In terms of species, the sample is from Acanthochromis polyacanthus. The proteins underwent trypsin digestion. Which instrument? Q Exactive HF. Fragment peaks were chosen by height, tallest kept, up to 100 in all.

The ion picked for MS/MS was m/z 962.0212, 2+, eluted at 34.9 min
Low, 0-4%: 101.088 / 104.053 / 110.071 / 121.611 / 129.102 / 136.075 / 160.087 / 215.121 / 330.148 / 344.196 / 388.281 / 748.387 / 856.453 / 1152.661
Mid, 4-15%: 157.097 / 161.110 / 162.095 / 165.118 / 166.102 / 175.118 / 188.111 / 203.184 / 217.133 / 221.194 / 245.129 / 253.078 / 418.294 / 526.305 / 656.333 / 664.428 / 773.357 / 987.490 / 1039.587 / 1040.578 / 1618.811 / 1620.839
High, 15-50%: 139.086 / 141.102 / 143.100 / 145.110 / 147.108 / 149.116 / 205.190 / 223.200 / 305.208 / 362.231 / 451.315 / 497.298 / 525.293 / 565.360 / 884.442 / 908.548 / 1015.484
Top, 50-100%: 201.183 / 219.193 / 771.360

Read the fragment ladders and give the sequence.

The precursor ion at m/z 962.0212 carries charge 2+, so its neutral mass is 1922.028 Da.

y ions: C-terminus first, starting mass water plus a proton (19.018):
y1 451.315: +432.297 = K(+304.21)
y2 565.360: +114.045 = N
y3 664.428: +99.068 = V
y5 908.548: +244.120 = a gap consistent with F + P, or L/I + M
y6 1039.587: +131.039 = M
y7 1152.661: +113.074 = L/I
The whole peptide (MH+) lies 770.37 above the last y ion, matching unidentified residues

The b-ion series, read from the N-terminus, with a start of 1.007 (one proton):
b1 362.231: +361.224 = G with the terminal +304.21
b2 525.293: +163.062 = Y
b3 656.333: +131.040 = M
b4 771.360: +115.027 = D
b5 884.442: +113.082 = L/I
b6 1015.484: +131.042 = M

That gives [iTRAQ8plex]-GYMDLM<gap 244.120>VNK[iTRAQ8plex]; these steps do not settle the rest. L stands for leucine or isoleucine, which have the same mass.

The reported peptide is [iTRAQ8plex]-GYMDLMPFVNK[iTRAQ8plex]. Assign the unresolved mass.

- PF: calculated 244.121, observed 244.120
Whole peptide: calculated 1922.026 Da, measured 1922.028.

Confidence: 0.99
Fragment ions:
104.053 Imm-M
136.075 Imm-Y
305.208 cleaved tag
344.196 internal-PFV
362.231 b1+
451.315 y1+
497.298 a2+
525.293 b2+
565.360 y2+
656.333 b3+
664.428 y3+
771.360 b4+
856.453 a5+
884.442 b5+
908.548 y5+
987.490 a6+
1015.484 b6+
1039.587 y6+
1152.661 y7+